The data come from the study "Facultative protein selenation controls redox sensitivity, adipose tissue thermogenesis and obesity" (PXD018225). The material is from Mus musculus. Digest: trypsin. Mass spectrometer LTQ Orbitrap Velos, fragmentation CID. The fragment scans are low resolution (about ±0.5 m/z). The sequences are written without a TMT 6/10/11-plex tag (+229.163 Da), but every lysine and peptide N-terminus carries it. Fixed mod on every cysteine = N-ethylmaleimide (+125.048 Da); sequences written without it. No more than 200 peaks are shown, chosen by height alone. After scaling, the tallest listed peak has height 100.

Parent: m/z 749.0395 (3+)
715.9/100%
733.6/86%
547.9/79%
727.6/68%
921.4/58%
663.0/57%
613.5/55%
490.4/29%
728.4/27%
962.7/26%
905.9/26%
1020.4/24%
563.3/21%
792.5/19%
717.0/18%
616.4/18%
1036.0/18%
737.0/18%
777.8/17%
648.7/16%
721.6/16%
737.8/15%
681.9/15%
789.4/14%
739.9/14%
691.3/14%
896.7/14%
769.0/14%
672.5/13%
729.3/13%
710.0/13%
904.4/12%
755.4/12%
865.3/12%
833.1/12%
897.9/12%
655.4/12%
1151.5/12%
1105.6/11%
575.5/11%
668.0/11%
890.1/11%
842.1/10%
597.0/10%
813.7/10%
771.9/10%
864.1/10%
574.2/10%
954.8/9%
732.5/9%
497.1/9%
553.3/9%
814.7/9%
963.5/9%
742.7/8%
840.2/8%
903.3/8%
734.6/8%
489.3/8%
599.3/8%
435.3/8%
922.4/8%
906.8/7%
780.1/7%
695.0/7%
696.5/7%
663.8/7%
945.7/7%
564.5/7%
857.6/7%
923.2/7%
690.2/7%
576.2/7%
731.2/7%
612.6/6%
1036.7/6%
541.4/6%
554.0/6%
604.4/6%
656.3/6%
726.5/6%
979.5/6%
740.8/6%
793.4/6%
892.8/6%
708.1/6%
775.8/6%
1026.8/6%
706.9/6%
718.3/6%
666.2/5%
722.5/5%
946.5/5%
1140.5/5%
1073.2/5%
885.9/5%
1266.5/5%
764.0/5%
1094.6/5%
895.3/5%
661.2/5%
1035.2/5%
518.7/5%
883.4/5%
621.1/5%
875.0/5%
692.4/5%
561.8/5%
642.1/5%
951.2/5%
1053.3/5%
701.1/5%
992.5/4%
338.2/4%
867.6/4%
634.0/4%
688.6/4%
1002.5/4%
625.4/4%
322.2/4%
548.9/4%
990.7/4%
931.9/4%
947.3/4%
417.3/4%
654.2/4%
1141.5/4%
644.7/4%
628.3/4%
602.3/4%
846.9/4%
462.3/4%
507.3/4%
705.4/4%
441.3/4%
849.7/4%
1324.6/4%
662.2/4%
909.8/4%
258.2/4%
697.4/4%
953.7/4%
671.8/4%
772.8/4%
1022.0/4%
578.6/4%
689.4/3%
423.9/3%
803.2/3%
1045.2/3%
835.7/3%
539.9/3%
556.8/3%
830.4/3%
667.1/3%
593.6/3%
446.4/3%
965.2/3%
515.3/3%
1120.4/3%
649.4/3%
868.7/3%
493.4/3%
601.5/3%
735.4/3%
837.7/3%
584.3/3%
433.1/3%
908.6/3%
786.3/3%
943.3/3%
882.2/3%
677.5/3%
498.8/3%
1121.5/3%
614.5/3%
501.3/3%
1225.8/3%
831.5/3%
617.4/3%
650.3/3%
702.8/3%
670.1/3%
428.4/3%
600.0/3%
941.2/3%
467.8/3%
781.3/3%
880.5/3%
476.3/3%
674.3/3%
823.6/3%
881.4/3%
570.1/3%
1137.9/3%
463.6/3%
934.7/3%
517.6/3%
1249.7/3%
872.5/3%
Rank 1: GEEATFQISGLQSNTDYR, highly likely, 90%
Modifications: only the fixed ones
Formula: C93[13C]4H150N25[15N]O35
Theoretical neutral mass: 2244.0861 Da
Source protein: Fibronectin type III domain-containing protein 3B (Fndc3b, Q6NWW9)
Position in protein: 1108-1125
Taxon: Mus musculus
Order not fixed by the main ion series: G1-A4, T5-F6, N14-D16
What each peak is: 338.2 y2 | 755.4 y6 | 883.4 y7 | 1140.5 y10 | 691.3 y12++ | 616.4 b4 | 992.5 b7 | 1105.6 b8 | 597.0 b9++ | 1249.7 b10 | 681.9 b11++ | 789.4 b13++ | 954.8 b16++ | 1036.0 b17++ | 865.3 y7-H2O | 737.0 b12-H2O++ | 617.4 b4 M+1 | 1141.5 y10 M+1